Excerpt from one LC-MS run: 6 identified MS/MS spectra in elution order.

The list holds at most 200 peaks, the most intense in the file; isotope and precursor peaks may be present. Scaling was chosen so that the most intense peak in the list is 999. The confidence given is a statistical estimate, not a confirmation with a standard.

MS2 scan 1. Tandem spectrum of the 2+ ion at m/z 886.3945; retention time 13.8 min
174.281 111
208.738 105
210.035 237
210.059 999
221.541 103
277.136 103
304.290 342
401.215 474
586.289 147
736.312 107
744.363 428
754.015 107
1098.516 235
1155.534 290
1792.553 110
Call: ETTGNNGPEQGTGQPER
P(correct): 90%
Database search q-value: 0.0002; Organism: Toxoplasma gondii
Peak identities: y3 = 401.215, y5 = 586.289, y7 = 744.363, y10 = 1098.516, y11 = 1155.534

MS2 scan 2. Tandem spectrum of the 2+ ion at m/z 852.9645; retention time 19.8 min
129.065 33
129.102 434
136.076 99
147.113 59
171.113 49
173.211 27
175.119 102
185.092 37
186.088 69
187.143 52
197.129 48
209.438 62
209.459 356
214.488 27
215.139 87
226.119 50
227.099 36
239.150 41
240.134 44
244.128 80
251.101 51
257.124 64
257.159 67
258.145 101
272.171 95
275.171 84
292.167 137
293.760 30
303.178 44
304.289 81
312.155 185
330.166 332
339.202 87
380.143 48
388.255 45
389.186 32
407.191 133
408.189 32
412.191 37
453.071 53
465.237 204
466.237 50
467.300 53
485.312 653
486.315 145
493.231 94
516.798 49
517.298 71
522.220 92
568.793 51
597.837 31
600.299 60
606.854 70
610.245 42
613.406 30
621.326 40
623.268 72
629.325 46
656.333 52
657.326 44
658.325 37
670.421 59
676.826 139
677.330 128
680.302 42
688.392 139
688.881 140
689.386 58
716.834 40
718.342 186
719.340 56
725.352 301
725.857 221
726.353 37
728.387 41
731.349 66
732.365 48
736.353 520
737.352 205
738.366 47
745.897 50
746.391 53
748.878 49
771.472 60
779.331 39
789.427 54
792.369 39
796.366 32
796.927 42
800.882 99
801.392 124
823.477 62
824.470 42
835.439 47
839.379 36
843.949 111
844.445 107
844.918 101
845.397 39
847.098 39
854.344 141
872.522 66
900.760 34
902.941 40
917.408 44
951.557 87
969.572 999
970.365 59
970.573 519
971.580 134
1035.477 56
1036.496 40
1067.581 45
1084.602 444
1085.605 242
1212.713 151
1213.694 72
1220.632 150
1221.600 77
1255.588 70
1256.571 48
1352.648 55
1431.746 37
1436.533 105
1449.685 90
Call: LTDYKDPTTGKPLQK
P(correct): 99%
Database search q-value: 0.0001; Organism: Toxoplasma gondii
Peak identities: y1 = 147.113, y2 = 275.171, y3 = 388.255, y4 = 485.312, y5 = 613.406, y6 = 670.421, y7 = 771.472, y8 = 872.522, y9 = 969.572, y10 = 1084.602, y11 = 1212.713, y11²⁺ = 606.854, y12²⁺ = 688.392, y13²⁺ = 745.897, b2 = 215.139, b3 = 330.166, b4 = 493.231, b5 = 621.326, b6 = 736.353, b11 = 1220.632, y1-H2O = 129.102, y2-NH3 = 258.145, y4-H2O = 467.300, y9-H2O = 951.557, y10-NH3 = 1067.581, y11-H2O²⁺ = 597.837, b2-H2O = 197.129, b3-H2O = 312.155, b6-H2O = 718.342, a2 = 187.143, a4 = 465.237, precursor-H2O²⁺ = 843.949, internal KD = 244.128, internal YK = 292.167, internal PLQ = 339.202, internal TDY = 380.143, internal DYK = 407.191, internal DYKD = 522.220, imm Y = 136.076, a4+i = 466.237, y4+i = 486.315, b6-H2O+i = 719.340, b6+i = 737.352, precursor-H2O²⁺+i = 844.445, y9+i = 970.573, y9+2i = 971.580, y10+i = 1085.605

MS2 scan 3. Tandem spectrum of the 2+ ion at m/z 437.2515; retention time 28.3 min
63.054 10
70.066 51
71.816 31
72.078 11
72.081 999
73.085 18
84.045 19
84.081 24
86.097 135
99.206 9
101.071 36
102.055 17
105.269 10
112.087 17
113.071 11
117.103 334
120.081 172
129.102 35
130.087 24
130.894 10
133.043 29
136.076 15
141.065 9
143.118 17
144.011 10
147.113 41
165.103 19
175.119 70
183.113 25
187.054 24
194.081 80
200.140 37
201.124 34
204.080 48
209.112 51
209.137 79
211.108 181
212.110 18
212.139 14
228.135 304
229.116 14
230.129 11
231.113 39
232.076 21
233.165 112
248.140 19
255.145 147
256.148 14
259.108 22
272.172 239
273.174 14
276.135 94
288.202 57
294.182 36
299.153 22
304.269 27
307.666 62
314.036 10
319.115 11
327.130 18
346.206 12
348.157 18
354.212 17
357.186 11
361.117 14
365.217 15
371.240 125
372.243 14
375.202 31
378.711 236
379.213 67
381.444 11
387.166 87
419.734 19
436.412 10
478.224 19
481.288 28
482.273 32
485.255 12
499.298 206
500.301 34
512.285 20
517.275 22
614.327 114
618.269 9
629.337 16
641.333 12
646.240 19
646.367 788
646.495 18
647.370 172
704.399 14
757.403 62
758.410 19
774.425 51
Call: VQFQVPR
P(correct): 99%
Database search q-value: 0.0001; Organism: Toxoplasma gondii
Peak identities: y1 = 175.119, y2 = 272.172, y3 = 371.240, y4 = 499.298, y5 = 646.367, y6 = 774.425, b2 = 228.135, b3 = 375.202, y2-NH3 = 255.145, y3-NH3 = 354.212, y4-H2O = 481.288, y4-NH3 = 482.273, y5-NH3 = 629.337, y6-NH3 = 757.403, b2-NH3 = 211.108, b4-H2O = 485.255, a2 = 200.140, internal QF-CO = 248.140, internal QF = 276.135, imm P = 70.066, imm V = 72.081, imm Q-NH3 = 84.045, imm Q = 101.071, imm R-NH3 = 112.087, imm F = 120.081, imm V+i = 73.085, b2-NH3+i = 212.110, y2-NH3+i = 256.148, y2+i = 273.174, y3+i = 372.243, y4+i = 500.301, y5+i = 647.370, y6-NH3+i = 758.410

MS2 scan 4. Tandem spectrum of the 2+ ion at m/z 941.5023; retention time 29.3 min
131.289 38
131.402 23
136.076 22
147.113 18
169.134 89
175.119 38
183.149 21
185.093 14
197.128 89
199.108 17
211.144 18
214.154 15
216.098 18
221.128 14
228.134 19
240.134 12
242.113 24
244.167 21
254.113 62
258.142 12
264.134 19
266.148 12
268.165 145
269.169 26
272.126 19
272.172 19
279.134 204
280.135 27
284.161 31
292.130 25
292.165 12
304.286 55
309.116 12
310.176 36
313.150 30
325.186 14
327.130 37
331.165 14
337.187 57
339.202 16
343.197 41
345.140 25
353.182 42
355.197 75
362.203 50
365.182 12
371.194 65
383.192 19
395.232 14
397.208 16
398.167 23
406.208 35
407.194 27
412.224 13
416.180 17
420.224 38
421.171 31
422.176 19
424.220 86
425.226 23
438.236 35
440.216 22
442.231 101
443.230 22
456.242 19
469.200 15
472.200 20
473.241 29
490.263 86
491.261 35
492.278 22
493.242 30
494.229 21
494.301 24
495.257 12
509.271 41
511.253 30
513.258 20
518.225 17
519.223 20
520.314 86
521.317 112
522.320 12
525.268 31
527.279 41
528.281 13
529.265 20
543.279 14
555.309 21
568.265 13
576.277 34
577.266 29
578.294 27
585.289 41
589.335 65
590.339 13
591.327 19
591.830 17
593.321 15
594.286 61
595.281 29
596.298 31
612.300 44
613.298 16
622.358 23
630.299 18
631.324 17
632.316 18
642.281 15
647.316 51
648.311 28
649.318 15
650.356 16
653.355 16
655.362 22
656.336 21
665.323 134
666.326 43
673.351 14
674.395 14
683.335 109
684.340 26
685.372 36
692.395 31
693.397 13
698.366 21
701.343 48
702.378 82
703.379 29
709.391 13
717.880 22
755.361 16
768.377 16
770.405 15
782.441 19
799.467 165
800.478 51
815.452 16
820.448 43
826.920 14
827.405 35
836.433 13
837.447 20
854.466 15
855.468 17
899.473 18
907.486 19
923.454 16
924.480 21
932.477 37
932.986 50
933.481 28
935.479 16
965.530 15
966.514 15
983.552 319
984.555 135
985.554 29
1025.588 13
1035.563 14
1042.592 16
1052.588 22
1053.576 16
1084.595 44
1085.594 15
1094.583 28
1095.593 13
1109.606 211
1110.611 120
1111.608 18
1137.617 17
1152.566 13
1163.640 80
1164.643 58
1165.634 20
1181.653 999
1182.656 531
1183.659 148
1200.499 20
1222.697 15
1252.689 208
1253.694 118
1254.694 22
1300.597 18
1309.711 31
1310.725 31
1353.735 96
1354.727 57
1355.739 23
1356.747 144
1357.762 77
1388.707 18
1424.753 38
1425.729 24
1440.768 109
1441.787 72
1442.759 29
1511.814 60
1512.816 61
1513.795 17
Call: SSPVASTAPTPSPLVQSQK
P(correct): 99%
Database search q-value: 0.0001; Organism: Toxoplasma gondii
Peak identities: y1 = 147.113, y3 = 362.203, y4 = 490.263, y5 = 589.335, y7 = 799.467, y9 = 983.552, y9²⁺ = 492.278, y10 = 1084.595, y11 = 1181.653, y11²⁺ = 591.327, y12 = 1252.689, y13 = 1353.735, y14 = 1440.768, y15 = 1511.814, y17²⁺ = 854.466, b3 = 272.126, b4 = 371.194, b5 = 442.231, b6 = 529.265, b7 = 630.299, b8 = 701.343, y2-NH3 = 258.142, y4-NH3 = 473.241, y7-NH3 = 782.441, y9-H2O = 965.530, y9-NH3 = 966.514, y11-H2O = 1163.640, b3-H2O = 254.113, b4-H2O = 353.182, b5-H2O = 424.220, b6-H2O = 511.253, b7-H2O = 612.300, b8-H2O = 683.335, a4 = 343.197, a8 = 673.351, precursor-NH3²⁺ = 932.986, internal PV-CO = 169.134, internal PL-CO = 183.149, internal SP = 185.093, internal PV = 197.128, internal PT = 199.108, internal PL = 211.144, internal QS = 216.098, internal VQ = 228.134, internal SPV-H2O = 266.148, internal PVA = 268.165, internal SPV = 284.161, internal SPVA = 355.197, internal PTPS = 383.192, internal PSPL = 395.232, internal PVAST = 456.242, internal PSPLV = 494.301, internal PVASTA = 527.279, internal PSPLVQ = 622.358, internal PVA+i = 269.169, b5-H2O+i = 425.226, b5+i = 443.230, internal PVASTA+i = 528.281, y5+i = 590.339, y11²⁺+i = 591.830, b8-H2O+i = 684.340, precursor-NH3²⁺+i = 933.481, y9+i = 984.555, y9+2i = 985.554, y10+i = 1085.594, y11-H2O+i = 1164.643, y11+i = 1182.656, y11+2i = 1183.659, y12+i = 1253.694, y12+2i = 1254.694, y13+i = 1354.727, y13+2i = 1355.739, y15+i = 1512.816

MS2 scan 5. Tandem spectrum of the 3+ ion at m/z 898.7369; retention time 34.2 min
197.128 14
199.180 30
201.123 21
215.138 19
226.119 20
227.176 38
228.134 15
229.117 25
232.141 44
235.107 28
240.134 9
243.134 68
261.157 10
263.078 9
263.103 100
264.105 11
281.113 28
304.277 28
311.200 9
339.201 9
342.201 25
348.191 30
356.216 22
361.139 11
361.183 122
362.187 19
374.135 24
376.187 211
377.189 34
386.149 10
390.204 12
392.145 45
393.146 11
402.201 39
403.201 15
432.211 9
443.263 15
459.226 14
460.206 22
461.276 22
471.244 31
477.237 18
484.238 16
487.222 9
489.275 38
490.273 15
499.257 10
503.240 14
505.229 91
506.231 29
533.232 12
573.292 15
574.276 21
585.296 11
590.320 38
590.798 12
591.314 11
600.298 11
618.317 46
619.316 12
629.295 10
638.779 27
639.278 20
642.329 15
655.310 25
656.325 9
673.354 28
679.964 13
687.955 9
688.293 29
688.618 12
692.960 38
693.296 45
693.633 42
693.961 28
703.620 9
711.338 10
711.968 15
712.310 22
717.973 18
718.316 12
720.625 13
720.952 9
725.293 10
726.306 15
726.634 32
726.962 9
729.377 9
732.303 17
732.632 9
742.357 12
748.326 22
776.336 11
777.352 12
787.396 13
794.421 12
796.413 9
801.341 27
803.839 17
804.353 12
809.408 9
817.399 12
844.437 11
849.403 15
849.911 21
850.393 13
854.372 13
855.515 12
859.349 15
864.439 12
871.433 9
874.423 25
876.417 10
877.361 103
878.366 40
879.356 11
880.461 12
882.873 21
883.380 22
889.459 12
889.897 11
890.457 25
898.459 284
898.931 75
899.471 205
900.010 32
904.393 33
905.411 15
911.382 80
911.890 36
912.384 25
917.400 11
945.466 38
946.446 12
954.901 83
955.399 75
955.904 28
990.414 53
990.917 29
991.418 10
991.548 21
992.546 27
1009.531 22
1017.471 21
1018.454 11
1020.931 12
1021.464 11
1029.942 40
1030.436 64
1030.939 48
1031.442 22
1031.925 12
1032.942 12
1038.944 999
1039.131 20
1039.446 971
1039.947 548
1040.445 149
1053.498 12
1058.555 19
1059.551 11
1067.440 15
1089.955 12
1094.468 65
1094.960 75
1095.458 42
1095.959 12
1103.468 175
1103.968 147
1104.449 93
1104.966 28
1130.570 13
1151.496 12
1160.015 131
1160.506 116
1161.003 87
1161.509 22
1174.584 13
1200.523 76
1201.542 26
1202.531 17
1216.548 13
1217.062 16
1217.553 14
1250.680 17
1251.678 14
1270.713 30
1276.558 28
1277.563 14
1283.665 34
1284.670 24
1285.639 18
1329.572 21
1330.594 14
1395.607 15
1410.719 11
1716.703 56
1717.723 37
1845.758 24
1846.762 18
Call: FDILEPASGGTASGDRAGDESQGDEGR
P(correct): 99%
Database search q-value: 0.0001; Organism: Toxoplasma gondii
Peak identities: y2 = 232.141, y3 = 361.183, y5 = 533.232, y7 = 748.326, y8 = 877.361, y12 = 1276.558, y12²⁺ = 638.779, y16²⁺ = 803.839, y17²⁺ = 854.372, y18²⁺ = 882.873, y19²⁺ = 911.382, y20²⁺ = 954.901, y21²⁺ = 990.414, y22²⁺ = 1038.944, y23²⁺ = 1103.468, y24²⁺ = 1160.015, y25²⁺ = 1216.548, b2 = 263.103, b3 = 376.187, b4 = 489.275, b5 = 618.317, b21²⁺ = 1017.471, y8-H2O = 859.349, y22-H2O²⁺ = 1029.942, y22-NH3²⁺ = 1030.436, y23-H2O²⁺ = 1094.468, y24-NH3²⁺ = 1151.496, b5-H2O = 600.298, a2 = 235.107, a3 = 348.191, a4 = 461.276, a5 = 590.320, internal DI-CO = 201.123, internal LE-CO = 215.138, internal DI = 229.117, internal LE = 243.134, internal DIL = 342.201, internal ILE = 356.216, internal DILE = 471.244, b2+i = 264.105, y3+i = 362.187, b3+i = 377.189, b5+i = 619.316, y12²⁺+i = 639.278, y8+i = 878.366, y18²⁺+i = 883.380, y19²⁺+i = 911.890, y19²⁺+2i = 912.384, y20²⁺+i = 955.399, y20²⁺+2i = 955.904, y21²⁺+i = 990.917, y21²⁺+2i = 991.418, y22-NH3²⁺+i = 1030.939, y22-NH3²⁺+2i = 1031.442, y22²⁺+i = 1039.446, y22²⁺+2i = 1039.947, y22²⁺+3i = 1040.445, y23-H2O²⁺+i = 1094.960, y23-H2O²⁺+2i = 1095.458, y23-H2O²⁺+3i = 1095.959, y23²⁺+i = 1103.968, y12+i = 1277.563
Likely co-fragmented peptide: ILVHSGDSVTIQC(cam)PGAIASNPQDVSK, 3+, precursor 898.46. Ions: b2 = 227.176, y6 = 673.354, y7 = 787.396, y8 = 874.423, y9 = 945.466, b10 = 1009.531, y10 = 1058.555, b12 = 1250.680, y13 = 1283.665

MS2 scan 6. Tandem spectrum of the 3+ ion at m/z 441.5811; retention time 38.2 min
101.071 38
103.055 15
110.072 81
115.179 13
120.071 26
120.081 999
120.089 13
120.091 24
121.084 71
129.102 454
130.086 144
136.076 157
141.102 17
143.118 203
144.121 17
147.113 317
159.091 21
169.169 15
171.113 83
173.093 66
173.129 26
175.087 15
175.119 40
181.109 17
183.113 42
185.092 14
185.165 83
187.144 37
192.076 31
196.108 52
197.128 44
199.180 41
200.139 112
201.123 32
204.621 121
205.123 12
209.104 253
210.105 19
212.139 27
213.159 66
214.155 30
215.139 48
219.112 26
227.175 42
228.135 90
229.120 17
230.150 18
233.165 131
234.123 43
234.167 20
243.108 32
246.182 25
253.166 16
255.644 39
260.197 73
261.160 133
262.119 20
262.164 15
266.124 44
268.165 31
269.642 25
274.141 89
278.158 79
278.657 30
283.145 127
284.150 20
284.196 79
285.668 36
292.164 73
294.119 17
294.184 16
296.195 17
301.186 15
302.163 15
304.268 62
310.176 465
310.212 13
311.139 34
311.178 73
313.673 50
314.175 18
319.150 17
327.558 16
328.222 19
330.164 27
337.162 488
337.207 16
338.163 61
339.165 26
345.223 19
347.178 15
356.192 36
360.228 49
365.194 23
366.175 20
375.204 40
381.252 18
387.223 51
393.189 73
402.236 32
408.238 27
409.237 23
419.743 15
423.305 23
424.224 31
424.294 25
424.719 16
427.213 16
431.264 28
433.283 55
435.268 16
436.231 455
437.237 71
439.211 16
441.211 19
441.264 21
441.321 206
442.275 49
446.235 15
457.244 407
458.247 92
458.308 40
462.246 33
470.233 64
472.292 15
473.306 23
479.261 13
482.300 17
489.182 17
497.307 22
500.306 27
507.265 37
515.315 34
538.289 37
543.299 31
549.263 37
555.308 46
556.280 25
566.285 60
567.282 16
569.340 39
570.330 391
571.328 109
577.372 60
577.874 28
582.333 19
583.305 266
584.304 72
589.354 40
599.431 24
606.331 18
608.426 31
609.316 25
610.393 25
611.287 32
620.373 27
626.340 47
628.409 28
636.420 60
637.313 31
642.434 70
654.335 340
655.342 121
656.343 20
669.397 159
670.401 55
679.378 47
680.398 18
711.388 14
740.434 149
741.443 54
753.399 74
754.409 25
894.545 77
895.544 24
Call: AHQVFAVLFYK
P(correct): 99%
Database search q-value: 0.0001; Organism: Toxoplasma gondii
Peak identities: y1 = 147.113, y2 = 310.176, y3 = 457.244, y4 = 570.330, y4²⁺ = 285.668, y5 = 669.397, y6 = 740.434, b2 = 209.104, b3 = 337.162, b4 = 436.231, b6 = 654.335, b7 = 753.399, y1-H2O = 129.102, y1-NH3 = 130.086, y2-H2O = 292.164, b3-H2O = 319.150, b5-H2O²⁺ = 283.145, b6-NH3 = 637.313, a2 = 181.109, a4 = 408.238, a6 = 626.340, internal AV-CO = 143.118, internal AV = 171.113, internal VL-CO = 185.165, internal QV-CO = 200.139, internal VL = 213.159, internal FA = 219.112, internal QV = 228.135, internal LF-CO = 233.165, internal LF = 261.160, internal HQ = 266.124, internal AVL = 284.196, internal FY = 311.139, internal VLF = 360.228, internal HQV = 365.194, internal QVF = 375.204, internal LFY = 424.224, internal FAVL = 431.264, imm Q = 101.071, imm H = 110.072, imm F = 120.081, imm Y = 136.076, imm F+i = 121.084, internal AV-CO+i = 144.121, b2+i = 210.105, internal LF-CO+i = 234.167, internal LF+i = 262.164, y2+i = 311.178, b3+i = 338.163, b3+2i = 339.165, b4+i = 437.237, y3+i = 458.247, b6+i = 655.342, b6+2i = 656.343, y5+i = 670.401, y6+i = 741.443, b7+i = 754.409

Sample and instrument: The sample was sourced from Toxoplasma gondii GT1. The digesting enzyme was trypsin. The experiment used Q Exactive as its mass spectrometer.